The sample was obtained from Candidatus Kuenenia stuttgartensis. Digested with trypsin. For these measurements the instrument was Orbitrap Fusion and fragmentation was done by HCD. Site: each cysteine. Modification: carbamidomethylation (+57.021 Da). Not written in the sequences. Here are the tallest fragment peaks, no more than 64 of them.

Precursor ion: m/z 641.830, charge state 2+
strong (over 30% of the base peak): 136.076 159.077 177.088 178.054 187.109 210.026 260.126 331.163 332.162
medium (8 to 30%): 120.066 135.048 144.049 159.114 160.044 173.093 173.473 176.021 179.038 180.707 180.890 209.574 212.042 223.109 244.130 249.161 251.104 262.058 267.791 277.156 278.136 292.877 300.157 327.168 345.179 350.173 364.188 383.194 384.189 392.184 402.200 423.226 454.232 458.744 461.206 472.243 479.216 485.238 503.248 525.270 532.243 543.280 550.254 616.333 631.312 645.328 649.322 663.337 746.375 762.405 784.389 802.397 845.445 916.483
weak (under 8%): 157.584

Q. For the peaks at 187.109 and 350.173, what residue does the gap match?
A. The residue matching the gap of 163.064 is tyrosine (Y), residue mass 163.063.

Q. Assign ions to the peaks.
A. y1 120.066 | y2 177.088 | y3 278.136 | b2 187.109 | b3 350.173 | b6 649.322 | b7 762.405 | y2-18 159.077 | y3-18 260.126 | y4-18 331.163 | y5-18 402.200 | y6-18 503.248 | y7-18 616.333 | y9-18 802.397 | b3-18 332.162 | b6-18 631.312 | b8-18 845.445 | b9-18 916.483 | a2 159.114 | internal-TA 173.093 | internal-SY-28 223.109 | internal-TAA 244.130 | internal-YL-28 249.161 | internal-SY 251.104 | internal-YL 277.156 | internal-LDA 300.157 | internal-TAAT 345.179 | internal-SYL 364.188 | internal-YLD 392.184 | internal-SYLD 479.216 | Imm-Y 136.076

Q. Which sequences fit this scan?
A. VSYLDALTAATGT - firm

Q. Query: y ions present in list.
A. y1, y2 and y3.

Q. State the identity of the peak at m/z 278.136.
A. The ion at m/z 278.136 is y3, corresponding to the last 3 residues (TGT), charge 1+.

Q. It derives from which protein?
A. S-layer protein (KsCSTR_09970, A0A6G7GLF5, Kuenenia stuttgartiensis), residues 481 to 493.

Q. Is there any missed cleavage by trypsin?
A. Zero.